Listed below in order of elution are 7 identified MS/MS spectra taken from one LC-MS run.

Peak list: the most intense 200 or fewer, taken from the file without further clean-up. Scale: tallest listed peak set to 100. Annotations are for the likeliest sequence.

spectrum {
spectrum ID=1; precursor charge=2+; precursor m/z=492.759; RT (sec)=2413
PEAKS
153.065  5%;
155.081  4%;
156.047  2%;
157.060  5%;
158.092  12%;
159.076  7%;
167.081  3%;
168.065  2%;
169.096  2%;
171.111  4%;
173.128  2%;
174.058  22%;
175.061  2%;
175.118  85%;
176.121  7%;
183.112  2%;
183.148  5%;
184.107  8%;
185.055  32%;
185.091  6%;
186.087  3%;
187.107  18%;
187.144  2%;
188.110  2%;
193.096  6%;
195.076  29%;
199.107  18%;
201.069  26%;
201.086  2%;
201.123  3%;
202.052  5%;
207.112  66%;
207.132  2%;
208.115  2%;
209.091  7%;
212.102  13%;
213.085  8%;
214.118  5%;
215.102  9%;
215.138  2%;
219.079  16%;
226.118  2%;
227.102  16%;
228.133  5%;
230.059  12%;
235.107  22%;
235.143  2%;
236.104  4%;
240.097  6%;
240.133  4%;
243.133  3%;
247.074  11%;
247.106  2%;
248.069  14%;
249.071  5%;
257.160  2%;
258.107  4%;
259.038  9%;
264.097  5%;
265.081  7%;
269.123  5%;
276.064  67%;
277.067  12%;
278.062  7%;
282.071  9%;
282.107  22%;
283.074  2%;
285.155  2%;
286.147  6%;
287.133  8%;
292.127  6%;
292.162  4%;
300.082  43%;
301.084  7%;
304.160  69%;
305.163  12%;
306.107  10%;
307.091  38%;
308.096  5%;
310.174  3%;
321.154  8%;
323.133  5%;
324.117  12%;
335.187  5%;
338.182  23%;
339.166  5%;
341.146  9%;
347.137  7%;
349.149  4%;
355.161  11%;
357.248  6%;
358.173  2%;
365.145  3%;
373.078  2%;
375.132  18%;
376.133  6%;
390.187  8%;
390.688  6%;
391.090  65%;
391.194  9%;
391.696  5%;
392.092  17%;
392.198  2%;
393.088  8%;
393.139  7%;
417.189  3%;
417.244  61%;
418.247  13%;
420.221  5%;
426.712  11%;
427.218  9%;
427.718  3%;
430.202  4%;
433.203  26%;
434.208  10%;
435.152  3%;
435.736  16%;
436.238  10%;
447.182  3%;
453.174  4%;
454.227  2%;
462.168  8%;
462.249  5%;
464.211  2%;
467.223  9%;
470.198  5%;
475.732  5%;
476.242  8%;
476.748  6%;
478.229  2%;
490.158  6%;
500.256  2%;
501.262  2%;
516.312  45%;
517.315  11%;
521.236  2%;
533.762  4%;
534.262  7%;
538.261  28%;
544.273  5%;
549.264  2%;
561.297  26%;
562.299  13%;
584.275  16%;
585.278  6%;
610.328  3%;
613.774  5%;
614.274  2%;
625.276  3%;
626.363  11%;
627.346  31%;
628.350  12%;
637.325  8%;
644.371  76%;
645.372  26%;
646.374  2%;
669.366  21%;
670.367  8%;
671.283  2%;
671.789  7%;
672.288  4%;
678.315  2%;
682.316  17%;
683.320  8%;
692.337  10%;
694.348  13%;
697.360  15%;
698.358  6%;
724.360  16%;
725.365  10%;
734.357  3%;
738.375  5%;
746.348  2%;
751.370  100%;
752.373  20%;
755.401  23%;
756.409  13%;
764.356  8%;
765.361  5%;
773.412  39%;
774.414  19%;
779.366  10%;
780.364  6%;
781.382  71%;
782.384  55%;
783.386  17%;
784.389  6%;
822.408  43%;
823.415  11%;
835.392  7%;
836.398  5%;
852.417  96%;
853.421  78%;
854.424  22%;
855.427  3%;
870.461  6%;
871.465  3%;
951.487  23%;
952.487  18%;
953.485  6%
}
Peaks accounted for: 175.118 = y1 | 304.160 = y2 | 417.244 = y3 | 516.312 = y4 | 644.371 = y5 | 773.412 = y6 | 870.461 = y7 | 435.736 = y7++ | 212.102 = b2 | 341.146 = b3 | 158.092 = y1-NH3 | 286.147 = y2-H2O | 287.133 = y2-NH3 | 626.363 = y5-H2O | 627.346 = y5-NH3 | 755.401 = y6-H2O | 195.076 = b2-NH3 | 323.133 = b3-H2O | 324.117 = b3-NH3 | 184.107 = a2 | 355.161 = int(PEQ) | 454.227 = int(PEQV) | 176.121 = y1 isotope | 305.163 = y2 isotope | 418.247 = y3 isotope | 436.238 = y7++ isotope | 517.315 = y4 isotope | 628.350 = y5-NH3 isotope | 645.372 = y5 isotope | 646.374 = y5 2nd isotope | 756.409 = y6-H2O isotope | 774.414 = y6 isotope | 871.465 = y7 isotope
Match: NPEQVIER
Posterior probability: 0.99
PTMs: none
Chemical formula: C41H69N13O15
Backbone bonds with an ion: 7 of 7
Residues whose order the peaks leave open: none

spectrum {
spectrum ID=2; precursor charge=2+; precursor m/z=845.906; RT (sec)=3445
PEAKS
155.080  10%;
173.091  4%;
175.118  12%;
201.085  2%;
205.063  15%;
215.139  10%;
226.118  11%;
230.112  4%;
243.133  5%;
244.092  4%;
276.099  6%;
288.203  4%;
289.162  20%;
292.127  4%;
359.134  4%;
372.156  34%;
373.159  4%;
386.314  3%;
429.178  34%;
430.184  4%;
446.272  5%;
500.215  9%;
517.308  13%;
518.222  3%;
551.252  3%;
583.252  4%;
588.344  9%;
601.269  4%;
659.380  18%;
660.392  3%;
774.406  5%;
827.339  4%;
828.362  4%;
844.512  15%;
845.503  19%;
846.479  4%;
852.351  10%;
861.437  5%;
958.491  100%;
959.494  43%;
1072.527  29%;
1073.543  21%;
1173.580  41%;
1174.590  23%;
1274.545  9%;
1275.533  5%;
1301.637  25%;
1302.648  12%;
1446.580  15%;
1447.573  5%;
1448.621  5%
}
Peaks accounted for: 175.118 = y1 | 288.203 = y2 | 446.272 = y4 | 517.308 = y5 | 588.344 = y6 | 659.380 = y7 | 774.406 = y8 | 861.437 = y9 | 958.491 = y10 | 1072.527 = y11 | 1173.580 = y12 | 1301.637 = y14 | 243.133 = b2 | 518.222 = b5 | 372.156 = b3-H2O | 429.178 = b4-H2O | 500.215 = b5-H2O | 215.139 = a2 | 155.080 = int(AT-H2O) | 173.091 = int(AT) | 205.063 = int(M[Oxidation]G) | 230.112 = int(GAT) | 276.099 = int(M[Oxidation]GA) | 373.159 = b3-H2O isotope | 430.184 = b4-H2O isotope | 959.494 = y10 isotope | 1174.590 = y12 isotope | 1302.648 = y14 isotope
Match: EIM[Oxidation]GATNPSDAAAGTLR
Posterior probability: 0.99
PTMs: oxidation on M3
Chemical formula: C68H115N21O27S
Backbone bonds with an ion: 13 of 16
Residues whose order the peaks leave open: E1-I2, G4-A5, G14-T15

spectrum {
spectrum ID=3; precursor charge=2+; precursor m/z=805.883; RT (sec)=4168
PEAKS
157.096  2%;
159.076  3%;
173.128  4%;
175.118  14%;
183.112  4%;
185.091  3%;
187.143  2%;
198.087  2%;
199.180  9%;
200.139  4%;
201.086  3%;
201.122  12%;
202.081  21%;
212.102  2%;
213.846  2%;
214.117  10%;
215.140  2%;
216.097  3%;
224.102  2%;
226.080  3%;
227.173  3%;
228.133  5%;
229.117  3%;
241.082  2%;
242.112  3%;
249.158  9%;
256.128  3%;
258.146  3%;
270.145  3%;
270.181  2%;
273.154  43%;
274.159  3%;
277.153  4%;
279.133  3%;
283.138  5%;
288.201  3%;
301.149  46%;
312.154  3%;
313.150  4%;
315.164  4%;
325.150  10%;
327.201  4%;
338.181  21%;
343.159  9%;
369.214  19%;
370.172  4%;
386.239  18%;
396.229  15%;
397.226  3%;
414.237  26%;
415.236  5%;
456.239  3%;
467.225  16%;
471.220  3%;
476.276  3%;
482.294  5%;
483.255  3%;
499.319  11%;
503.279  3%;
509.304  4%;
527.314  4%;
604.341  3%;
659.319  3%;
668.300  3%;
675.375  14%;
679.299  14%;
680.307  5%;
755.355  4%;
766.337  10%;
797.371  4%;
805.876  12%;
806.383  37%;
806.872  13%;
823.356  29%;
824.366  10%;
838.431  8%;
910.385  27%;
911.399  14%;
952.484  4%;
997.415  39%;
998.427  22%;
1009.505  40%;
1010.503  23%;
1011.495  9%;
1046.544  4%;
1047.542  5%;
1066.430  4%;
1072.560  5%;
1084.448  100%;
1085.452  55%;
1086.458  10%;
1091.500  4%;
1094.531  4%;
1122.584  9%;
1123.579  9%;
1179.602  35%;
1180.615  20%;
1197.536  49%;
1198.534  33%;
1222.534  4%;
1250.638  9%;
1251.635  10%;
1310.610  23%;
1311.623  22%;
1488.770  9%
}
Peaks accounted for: 175.118 = y1 | 338.181 = y2 | 467.225 = y3 | 679.299 = y5 | 766.337 = y6 | 823.356 = y7 | 910.385 = y8 | 997.415 = y9 | 1084.448 = y10 | 1197.536 = y11 | 1310.610 = y12 | 202.081 = b3 | 301.149 = b4 | 414.237 = b5 | 527.314 = b6 | 1066.430 = y10-H2O | 283.138 = b4-H2O | 396.229 = b5-H2O | 509.304 = b6-H2O | 273.154 = a4 | 386.239 = a5 | 499.319 = a6 | 797.371 = p-NH3++ | 157.096 = int(GV) | 173.128 = int(LS-CO) | 183.112 = int(LS-H2O) | 185.091 = int(SP) | 199.180 = int(LL-CO) | 201.122 = int(LS) | 214.117 = int(GGV) | 224.102 = int(GSP-H2O) | 227.173 = int(LL) | 242.112 = int(GSP) | 270.181 = int(GVL) | 327.201 = int(GGVL) | 274.159 = a4 isotope | 680.307 = y5 isotope | 824.366 = y7 isotope | 998.427 = y9 isotope | 1085.452 = y10 isotope | 1086.458 = y10 2nd isotope | 1198.534 = y11 isotope | 1311.623 = y12 isotope
Match: SGGVLLSSSGSPDEYR
Posterior probability: 0.99
PTMs: none
Chemical formula: C67H107N19O27
Backbone bonds with an ion: 12 of 15
Residues whose order the peaks leave open: S1-G3, P12-D13

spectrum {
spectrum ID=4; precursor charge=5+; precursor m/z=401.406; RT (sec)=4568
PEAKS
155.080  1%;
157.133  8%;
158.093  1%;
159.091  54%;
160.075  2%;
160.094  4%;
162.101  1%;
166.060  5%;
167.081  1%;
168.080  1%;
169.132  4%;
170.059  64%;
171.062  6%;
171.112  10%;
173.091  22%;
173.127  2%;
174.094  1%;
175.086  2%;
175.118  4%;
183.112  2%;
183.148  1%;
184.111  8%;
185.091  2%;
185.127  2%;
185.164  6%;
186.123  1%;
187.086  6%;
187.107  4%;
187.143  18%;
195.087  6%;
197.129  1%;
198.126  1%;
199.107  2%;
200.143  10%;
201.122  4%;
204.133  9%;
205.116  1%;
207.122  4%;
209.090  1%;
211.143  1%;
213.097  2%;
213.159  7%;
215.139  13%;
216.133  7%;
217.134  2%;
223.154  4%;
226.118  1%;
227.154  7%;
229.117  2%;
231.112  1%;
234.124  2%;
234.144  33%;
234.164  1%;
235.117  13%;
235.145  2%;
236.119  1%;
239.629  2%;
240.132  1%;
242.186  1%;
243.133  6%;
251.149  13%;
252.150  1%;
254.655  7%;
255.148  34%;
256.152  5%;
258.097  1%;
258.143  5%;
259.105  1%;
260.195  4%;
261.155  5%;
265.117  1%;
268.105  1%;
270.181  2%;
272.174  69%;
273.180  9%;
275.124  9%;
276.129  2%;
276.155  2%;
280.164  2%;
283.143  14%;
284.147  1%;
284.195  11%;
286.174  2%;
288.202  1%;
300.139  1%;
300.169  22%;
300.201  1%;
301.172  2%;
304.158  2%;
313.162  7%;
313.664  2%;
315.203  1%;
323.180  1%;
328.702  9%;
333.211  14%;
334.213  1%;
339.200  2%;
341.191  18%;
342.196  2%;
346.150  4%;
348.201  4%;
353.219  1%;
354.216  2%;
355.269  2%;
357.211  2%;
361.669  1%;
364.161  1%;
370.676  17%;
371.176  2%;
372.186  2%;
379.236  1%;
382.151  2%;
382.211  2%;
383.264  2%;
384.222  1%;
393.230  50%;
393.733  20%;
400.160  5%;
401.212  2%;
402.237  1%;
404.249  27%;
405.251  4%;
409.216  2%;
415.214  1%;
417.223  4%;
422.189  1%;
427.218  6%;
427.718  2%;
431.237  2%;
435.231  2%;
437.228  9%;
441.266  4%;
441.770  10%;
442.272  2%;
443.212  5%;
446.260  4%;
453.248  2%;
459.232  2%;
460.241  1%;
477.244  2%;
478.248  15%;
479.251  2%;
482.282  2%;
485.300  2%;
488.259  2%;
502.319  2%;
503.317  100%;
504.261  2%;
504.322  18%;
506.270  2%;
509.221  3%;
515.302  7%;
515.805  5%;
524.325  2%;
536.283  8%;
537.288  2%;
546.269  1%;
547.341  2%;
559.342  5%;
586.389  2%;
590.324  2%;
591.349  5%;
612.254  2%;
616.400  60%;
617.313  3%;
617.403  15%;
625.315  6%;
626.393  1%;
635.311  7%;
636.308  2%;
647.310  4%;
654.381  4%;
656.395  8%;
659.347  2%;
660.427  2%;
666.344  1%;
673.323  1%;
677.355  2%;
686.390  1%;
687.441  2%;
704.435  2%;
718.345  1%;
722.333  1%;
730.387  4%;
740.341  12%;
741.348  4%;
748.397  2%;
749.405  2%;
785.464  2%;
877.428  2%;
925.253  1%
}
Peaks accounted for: 204.133 = y2 | 341.191 = y3 | 478.248 = y4 | 239.629 = y4++ | 625.315 = y5 | 313.162 = y5++ | 740.341 = y6 | 370.676 = y6++ | 427.218 = y7++ | 173.091 = b2 | 286.174 = b3 | 415.214 = b4 | 186.123 = y2-H2O | 187.107 = y2-NH3 | 323.180 = y3-H2O | 460.241 = y4-H2O | 231.112 = y4-NH3++ | 722.333 = y6-H2O | 361.669 = y6-H2O++ | 155.080 = b2-H2O | 174.094 = b2 isotope | 313.664 = y5++ isotope | 342.196 = y3 isotope | 371.176 = y6++ isotope | 427.718 = y7++ isotope | 479.251 = y4 isotope | 741.348 = y6 isotope
Match: TALEPHISAETLDFHHGK
Posterior probability: 0.90
PTMs: none
Chemical formula: C89H135N25O28
Backbone bonds with an ion: 9 of 17
Residues whose order the peaks leave open: T1-A2, P5-T11, G17-K18

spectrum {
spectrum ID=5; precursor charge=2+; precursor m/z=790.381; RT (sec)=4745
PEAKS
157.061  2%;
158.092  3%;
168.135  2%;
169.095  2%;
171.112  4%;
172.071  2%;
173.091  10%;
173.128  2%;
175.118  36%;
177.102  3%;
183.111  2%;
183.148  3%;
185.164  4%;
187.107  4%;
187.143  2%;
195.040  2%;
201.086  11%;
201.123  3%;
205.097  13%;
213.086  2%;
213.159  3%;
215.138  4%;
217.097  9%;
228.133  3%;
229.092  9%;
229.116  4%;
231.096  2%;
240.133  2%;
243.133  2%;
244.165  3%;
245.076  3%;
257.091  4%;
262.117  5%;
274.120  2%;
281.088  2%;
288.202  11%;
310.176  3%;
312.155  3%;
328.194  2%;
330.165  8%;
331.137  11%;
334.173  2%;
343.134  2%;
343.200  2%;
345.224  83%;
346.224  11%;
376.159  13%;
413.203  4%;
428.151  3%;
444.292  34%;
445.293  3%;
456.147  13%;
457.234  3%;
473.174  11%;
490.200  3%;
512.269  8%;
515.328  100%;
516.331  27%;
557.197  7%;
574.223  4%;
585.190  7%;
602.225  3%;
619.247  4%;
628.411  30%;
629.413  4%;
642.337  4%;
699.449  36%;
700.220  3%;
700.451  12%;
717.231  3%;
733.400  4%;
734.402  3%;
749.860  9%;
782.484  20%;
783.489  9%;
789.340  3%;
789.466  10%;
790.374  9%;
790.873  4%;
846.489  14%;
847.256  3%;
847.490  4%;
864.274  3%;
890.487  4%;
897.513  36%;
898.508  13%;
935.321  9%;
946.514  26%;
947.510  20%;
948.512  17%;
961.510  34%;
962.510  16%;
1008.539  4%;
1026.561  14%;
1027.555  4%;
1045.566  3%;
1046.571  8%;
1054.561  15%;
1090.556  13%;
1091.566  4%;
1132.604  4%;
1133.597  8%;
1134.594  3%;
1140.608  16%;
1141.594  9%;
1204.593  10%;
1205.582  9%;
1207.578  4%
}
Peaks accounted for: 175.118 = y1 | 288.202 = y2 | 345.224 = y3 | 444.292 = y4 | 515.328 = y5 | 628.411 = y6 | 699.449 = y7 | 846.489 = y8 | 961.510 = y9 | 1090.556 = y10 | 1204.593 = y11 | 205.097 = b2 | 262.117 = b3 | 376.159 = b4 | 490.200 = b5 | 619.247 = b6 | 158.092 = y1-NH3 | 328.194 = y3-NH3 | 782.484 = y8-CH4SO | 897.513 = y9-CH4SO | 1026.561 = y10-CH4SO | 473.174 = b5-NH3 | 864.274 = b8-NH3 | 935.321 = b9-NH3 | 177.102 = a2 | 790.374 = p++ | 171.112 = int(AV) | 172.071 = int(GN) | 228.133 = int(AVG) | 229.092 = int(NN) | 245.076 = int(ED) | 343.134 = int(GGNN) | 346.224 = y3 isotope | 445.293 = y4 isotope | 516.331 = y5 isotope | 629.413 = y6 isotope | 700.451 = y7 isotope | 783.489 = y8-CH4SO isotope | 790.873 = p++ isotope | 847.490 = y8 isotope | 898.508 = y9-CH4SO isotope | 962.510 = y9 isotope | 1027.555 = y10-CH4SO isotope | 1091.566 = y10 isotope
Match: FGGNNEDM[Oxidation]AIAVGIR
Posterior probability: 0.99
PTMs: oxidation on M8
Chemical formula: C66H106N20O23S
Backbone bonds with an ion: 13 of 14
Residues whose order the peaks leave open: F1-G2

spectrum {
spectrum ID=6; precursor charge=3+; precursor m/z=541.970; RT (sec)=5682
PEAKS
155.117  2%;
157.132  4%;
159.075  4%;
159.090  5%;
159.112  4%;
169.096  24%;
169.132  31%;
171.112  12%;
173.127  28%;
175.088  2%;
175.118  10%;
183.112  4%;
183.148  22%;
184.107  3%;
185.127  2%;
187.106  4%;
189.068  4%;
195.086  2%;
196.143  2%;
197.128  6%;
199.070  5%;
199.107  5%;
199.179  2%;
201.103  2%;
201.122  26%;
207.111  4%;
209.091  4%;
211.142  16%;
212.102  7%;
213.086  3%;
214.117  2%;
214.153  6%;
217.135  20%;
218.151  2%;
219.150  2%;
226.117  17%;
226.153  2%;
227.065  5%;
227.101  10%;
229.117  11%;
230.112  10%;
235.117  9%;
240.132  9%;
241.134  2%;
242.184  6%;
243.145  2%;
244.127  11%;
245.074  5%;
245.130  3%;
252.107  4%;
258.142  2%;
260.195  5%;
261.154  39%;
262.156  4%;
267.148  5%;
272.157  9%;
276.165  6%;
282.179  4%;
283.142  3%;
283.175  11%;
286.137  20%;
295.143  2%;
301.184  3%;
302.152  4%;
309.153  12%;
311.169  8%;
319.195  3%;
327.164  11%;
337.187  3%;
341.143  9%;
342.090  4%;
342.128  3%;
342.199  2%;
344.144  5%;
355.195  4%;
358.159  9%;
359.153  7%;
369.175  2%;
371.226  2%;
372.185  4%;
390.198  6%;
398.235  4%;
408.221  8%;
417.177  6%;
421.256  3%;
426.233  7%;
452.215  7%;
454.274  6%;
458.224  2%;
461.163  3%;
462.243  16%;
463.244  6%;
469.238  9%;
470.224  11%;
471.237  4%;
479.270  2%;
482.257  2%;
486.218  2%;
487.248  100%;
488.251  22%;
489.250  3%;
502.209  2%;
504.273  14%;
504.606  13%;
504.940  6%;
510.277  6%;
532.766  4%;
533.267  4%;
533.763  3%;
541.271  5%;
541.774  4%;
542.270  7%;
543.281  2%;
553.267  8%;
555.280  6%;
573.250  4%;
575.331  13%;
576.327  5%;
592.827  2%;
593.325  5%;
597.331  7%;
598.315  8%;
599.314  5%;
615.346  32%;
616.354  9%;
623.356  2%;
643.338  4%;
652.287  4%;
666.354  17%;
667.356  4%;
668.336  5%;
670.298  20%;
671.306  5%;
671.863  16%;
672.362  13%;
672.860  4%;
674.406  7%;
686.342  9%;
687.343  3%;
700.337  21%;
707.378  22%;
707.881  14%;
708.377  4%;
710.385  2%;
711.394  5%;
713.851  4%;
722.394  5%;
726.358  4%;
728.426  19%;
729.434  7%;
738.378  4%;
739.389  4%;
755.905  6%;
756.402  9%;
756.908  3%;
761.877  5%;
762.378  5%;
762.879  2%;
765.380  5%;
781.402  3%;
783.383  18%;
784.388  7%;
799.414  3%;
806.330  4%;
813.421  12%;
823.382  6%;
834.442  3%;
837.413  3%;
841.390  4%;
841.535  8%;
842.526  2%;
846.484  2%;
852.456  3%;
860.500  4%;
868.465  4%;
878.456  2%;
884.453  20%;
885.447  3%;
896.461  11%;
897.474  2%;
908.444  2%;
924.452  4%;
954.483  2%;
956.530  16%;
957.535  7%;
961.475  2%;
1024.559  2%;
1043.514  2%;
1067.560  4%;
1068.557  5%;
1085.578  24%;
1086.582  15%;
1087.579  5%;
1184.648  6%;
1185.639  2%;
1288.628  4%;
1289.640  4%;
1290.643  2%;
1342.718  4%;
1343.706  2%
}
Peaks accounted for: 261.154 = y2 | 390.198 = y3 | 487.248 = y4 | 244.127 = y4++ | 615.346 = y5 | 728.426 = y6 | 421.256 = y7++ | 956.530 = y8 | 1085.578 = y9 | 1184.648 = y10 | 592.827 = y10++ | 1342.718 = y12 | 671.863 = y12++ | 707.378 = y13++ | 755.905 = y14++ | 504.273 = y14+++ | 211.142 = b2 | 282.179 = b3 | 783.383 = b8 | 896.461 = b9 | 243.145 = y2-H2O | 372.185 = y3-H2O | 469.238 = y4-H2O | 470.224 = y4-NH3 | 597.331 = y5-H2O | 598.315 = y5-NH3 | 711.394 = y6-NH3 | 1067.560 = y9-H2O | 1068.557 = y9-NH3 | 765.380 = b8-H2O | 878.456 = b9-H2O | 183.148 = a2 | 212.102 = int(AGT-H2O) | 226.117 = int(PAG) | 230.112 = int(AGT) | 240.132 = int(GTV-H2O) | 258.142 = int(GTV) | 327.164 = int(PAGT) | 337.187 = int(KPE-H2O) | 341.143 = int(PEN) | 342.199 = int(DLL) | 344.144 = int(VED) | 355.195 = int(KPE) | 358.159 = int(EDL) | 426.233 = int(PAGTV) | 241.134 = int(GTV-H2O) isotope | 262.156 = y2 isotope | 488.251 = y4 isotope | 504.606 = y14+++ isotope | 504.940 = y14+++ 2nd isotope | 599.314 = y5-NH3 isotope | 616.354 = y5 isotope | 672.362 = y12++ isotope | 672.860 = y12++ 2nd isotope | 707.881 = y13++ isotope | 708.377 = y13++ 2nd isotope | 729.434 = y6 isotope | 756.402 = y14++ isotope | 756.908 = y14++ 2nd isotope | 784.388 = b8 isotope | 957.535 = y8 isotope | 1086.582 = y9 isotope | 1087.579 = y9 2nd isotope
Match: LPAGTVEDLLKPENK
Posterior probability: 0.99
PTMs: none
Chemical formula: C72H122N18O24
Backbone bonds with an ion: 12 of 14
Residues whose order the peaks leave open: G4-T5, N14-K15

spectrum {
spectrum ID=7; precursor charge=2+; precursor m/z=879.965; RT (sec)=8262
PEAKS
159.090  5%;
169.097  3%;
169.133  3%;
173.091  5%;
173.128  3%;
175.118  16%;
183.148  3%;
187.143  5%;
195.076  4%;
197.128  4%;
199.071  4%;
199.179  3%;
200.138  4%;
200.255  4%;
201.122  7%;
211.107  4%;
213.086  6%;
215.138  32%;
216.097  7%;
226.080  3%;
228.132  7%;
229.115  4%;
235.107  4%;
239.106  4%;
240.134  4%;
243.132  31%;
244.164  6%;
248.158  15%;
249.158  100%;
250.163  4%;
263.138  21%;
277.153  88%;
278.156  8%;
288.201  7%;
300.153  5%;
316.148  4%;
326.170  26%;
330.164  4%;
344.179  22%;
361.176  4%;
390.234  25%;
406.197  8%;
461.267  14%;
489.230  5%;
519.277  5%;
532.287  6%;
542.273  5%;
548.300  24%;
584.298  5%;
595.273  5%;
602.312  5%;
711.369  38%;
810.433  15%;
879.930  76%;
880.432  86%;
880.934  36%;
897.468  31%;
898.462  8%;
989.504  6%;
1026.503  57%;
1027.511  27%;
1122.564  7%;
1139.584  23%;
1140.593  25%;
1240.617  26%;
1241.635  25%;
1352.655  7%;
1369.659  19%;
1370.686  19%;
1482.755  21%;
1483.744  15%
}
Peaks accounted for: 248.158 = y2 | 461.267 = y4 | 548.300 = y5 | 711.369 = y6 | 810.433 = y7 | 897.468 = y8 | 1026.503 = y9 | 1139.584 = y10 | 1240.617 = y11 | 1369.659 = y12 | 1482.755 = y13 | 277.153 = b2 | 390.234 = b3 | 519.277 = b4 | 1122.564 = y10-NH3 | 1352.655 = y12-NH3 | 602.312 = b5-H2O | 249.158 = a2 | 173.128 = int(VT-CO) | 187.143 = int(TL-CO) | 197.128 = int(TL-H2O) | 201.122 = int(VT) | 215.138 = int(TL) | 243.132 = int(LE) | 263.138 = int(VY) | 316.148 = int(ESV) | 326.170 = int(LET-H2O) | 330.164 = int(LES) | 344.179 = int(LET) | 406.197 = int(YLE) | 250.163 = a2 isotope | 278.156 = b2 isotope | 1027.511 = y9 isotope | 1140.593 = y10 isotope
Match: LYLETLESVYSNVTK
Posterior probability: 0.99
PTMs: none
Chemical formula: C80H127N17O27
Backbone bonds with an ion: 11 of 14
Residues whose order the peaks leave open: L1-Y2, N12-V13, T14-K15

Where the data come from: Proteins were proteolysed with trypsin. Spectra from Q Exactive.